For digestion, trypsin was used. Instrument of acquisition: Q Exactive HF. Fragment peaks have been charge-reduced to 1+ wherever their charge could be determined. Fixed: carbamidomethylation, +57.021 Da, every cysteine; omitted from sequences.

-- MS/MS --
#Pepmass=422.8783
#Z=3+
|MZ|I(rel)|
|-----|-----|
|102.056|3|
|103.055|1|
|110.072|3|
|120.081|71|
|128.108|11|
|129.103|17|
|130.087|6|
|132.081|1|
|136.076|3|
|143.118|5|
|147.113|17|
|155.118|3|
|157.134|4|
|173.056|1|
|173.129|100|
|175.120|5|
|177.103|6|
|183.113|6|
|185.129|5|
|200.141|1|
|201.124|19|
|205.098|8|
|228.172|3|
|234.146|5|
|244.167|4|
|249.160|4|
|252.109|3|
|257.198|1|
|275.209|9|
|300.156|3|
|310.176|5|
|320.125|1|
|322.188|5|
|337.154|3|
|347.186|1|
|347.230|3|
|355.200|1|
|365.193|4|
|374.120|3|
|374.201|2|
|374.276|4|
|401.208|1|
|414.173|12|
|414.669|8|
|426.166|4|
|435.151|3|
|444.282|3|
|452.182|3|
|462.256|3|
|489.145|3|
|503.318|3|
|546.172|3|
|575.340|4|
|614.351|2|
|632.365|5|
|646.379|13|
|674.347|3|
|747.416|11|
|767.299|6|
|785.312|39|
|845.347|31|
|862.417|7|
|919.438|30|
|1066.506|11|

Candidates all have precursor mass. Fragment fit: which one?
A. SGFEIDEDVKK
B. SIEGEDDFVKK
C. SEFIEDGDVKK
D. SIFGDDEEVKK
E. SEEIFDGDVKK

Choose D, SIFGDDEEVKK.

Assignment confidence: secure
Peak identities:
mz,ion
147.113,y1
275.209,y2
374.276,y3
503.318,y4
632.365,y5
374.201,y6(2+)
862.417,y7
919.438,y8
1066.506,y9
201.124,b2
129.103,y1-18
130.087,y1-17
257.198,y2-18
614.351,y5-18
365.193,y6-18(2+)
183.113,b2-18
173.129,a2
173.056,int(GD)
177.103,int(FG-28)
205.098,int(FG)
228.172,int(VK)
320.125,int(FGD)
374.120,int(DEE)
435.151,int(FGDD)
489.145,int(DDEE)
102.056,imm. E
120.081,imm. F